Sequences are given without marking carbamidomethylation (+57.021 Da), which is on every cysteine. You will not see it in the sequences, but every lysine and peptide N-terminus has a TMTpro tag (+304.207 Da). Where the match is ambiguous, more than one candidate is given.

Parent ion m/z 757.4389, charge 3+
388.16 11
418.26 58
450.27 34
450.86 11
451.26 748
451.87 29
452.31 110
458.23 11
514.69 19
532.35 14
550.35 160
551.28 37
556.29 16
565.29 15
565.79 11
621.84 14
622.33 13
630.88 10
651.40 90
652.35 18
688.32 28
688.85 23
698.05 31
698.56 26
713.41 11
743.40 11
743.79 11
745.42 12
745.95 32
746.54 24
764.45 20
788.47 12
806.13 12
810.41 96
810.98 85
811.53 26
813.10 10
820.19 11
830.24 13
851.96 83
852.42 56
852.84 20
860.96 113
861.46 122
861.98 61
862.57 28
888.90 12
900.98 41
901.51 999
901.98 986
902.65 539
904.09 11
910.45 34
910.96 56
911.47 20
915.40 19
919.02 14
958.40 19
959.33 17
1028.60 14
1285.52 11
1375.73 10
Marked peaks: [(451.26, "y1 +K"), (550.35, "y2 +V"), (651.40, "y3 +T"), (418.26, "b1 +I"), (688.32, "b10^2"), (810.41, "b12^2 +ML"), (861.46, "b13^2 +T"), (910.45, "b14^2 +V"), (746.54, "y4-H2O"), (851.96, "b13-H2O^2"), (901.51, "b14-H2O^2"), (551.28, "y2 isotope"), (652.35, "y3 isotope")]
Rank 1: IPEGTILTMDMLTVK
Estimated probability: 0.99
Lower-ranked matches: nothing close
Mods: only the fixed ones | Mass error: +1.1 ppm | Explained intensity: 48% | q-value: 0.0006 | Neutral mass: 2269.295 Da

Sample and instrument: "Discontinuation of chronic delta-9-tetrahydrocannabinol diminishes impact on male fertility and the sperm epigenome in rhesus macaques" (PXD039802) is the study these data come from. This one is from Macaca mulatta. Seminal fluid proteins digested on S-Trap micro with trypsin, labelled with TMTpro 18-plex in two plexes with pooled references; 2D reversed-phase fractionation (20 fractions), 140-min LC, Orbitrap Fusion SPS-MS3. Sample details: run type: fraction series; material: seminal fluid; mixed conditions: pre-THC, moderate THC, heavy THC and post-discontinuation samples plus pooled reference. enzyme=trypsin. Analysis was carried out on Orbitrap Fusion. Fragment m/z values are accurate only to about 0.5.